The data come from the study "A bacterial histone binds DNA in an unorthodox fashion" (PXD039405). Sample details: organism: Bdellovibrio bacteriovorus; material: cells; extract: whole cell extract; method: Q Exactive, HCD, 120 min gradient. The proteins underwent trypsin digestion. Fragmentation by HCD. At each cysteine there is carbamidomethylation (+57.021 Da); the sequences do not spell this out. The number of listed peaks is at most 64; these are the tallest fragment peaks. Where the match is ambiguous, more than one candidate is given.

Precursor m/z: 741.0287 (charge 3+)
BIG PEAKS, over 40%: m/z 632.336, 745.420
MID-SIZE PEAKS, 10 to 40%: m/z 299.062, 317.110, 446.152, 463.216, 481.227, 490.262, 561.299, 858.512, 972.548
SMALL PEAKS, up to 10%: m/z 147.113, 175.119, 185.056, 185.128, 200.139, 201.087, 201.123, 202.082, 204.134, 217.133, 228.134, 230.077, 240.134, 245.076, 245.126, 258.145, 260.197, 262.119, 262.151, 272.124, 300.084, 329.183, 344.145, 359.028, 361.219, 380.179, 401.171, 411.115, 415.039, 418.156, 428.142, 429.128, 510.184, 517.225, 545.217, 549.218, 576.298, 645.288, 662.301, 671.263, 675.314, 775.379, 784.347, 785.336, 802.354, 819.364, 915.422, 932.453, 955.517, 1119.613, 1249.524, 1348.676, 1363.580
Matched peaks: 745.420 [y7] | 632.336 [y6] | 561.299 [y5] | 972.548 [y9] | 858.512 [y8] | 446.152 [b4] | 317.110 [b3] | 490.262 [y4] | 361.219 [y3] | 202.082 [b2] | 245.076 [DE internal] | 545.217 [b5] | 175.119 [y1] | 240.134 [GSL-H2O internal] | 429.128 [b4-NH3] | 245.126 [y2-NH3] | 262.151 [y2] | 1119.613 [y10] | 262.119 [NF internal] | 428.142 [b4-H2O] | 200.139 [NI-CO internal] | 230.077 [ND internal] | 258.145 [GSL internal] | 802.354 [b8] | 329.183 [GSLA internal] | 784.347 [b8-H2O] | 344.145 [DEV internal] | 785.336 [b8-NH3] | 201.087 [AE internal] | 517.225 [a5] | 1348.676 [y12] | 1363.580 [b13] | 272.124 [AAE internal] | 418.156 [a4] | 300.084 [b3-NH3] | 1249.524 [b12] | 201.123 [SL internal] | 228.134 [NI internal] | 185.128 [LA internal] | 955.517 [y9-NH3] | 671.263 [b7-H2O] | 185.056 [b2-NH3]
Proposed peptides:
1. SNDEVGSLADNFNIIAAEVSR | 99%
Theoretical neutral mass: 2220.0659 Da
Precursor error: -0.7 ppm
Share of listed intensity explained: 78%
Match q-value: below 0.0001
Organism: Bdellovibrio bacteriovorus
Precursor neutral mass: 2220.064 Da
Order taken from the database: S1-N2, G6-L8, D10-N11